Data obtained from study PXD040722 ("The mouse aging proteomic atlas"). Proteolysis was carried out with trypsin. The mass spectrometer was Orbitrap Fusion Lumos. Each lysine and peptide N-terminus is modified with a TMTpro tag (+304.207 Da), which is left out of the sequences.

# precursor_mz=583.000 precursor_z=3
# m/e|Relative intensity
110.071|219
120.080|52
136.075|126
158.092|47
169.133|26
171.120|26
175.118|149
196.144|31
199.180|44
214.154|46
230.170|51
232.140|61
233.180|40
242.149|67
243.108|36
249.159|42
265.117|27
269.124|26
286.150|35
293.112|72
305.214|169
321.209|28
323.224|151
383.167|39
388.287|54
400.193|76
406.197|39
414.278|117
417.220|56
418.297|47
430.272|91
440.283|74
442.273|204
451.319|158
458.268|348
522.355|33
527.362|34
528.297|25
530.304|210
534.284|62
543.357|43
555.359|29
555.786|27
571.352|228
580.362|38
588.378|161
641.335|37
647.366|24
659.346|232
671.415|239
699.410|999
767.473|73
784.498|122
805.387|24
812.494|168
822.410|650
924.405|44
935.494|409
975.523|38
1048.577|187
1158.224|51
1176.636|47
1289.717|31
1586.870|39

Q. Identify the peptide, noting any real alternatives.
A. H(ox)LQIIYEINQR
Assignment confidence: highly likely, 90%
Other candidates: none close

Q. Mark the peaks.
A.
  110.07 H immonium
  136.08 Y immonium
  158.09 y1-NH3+
  175.12 y1+
  214.15 internal LQ-CO
  242.15 internal LQ
  243.11 internal NQ
  265.12 internal YE-CO
  286.15 y2-NH3+
  293.11 internal YE
  305.21 tag ion
  400.19 y3-NH3+
  406.20 internal IYE
  417.22 y3+
  430.27 a1+
  458.27 b1+
  530.30 y4+
  543.36 a2+
  571.35 b2+
  641.34 y5-H2O+
  659.35 y5+
  671.42 a3+
  699.41 b3+
  784.50 a4+
  805.39 y6-NH3+
  812.49 b4+
  822.41 y6+
  935.49 y7+
  1048.58 y8+
  1176.64 y9+
  1289.72 y10+

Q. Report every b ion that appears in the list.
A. b1, b2, b3 and b4.

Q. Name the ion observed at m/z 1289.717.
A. The peak at m/z 1289.717 is the ion y10+, which here means the last 10 residues (LQIIYEINQR), charge 1+.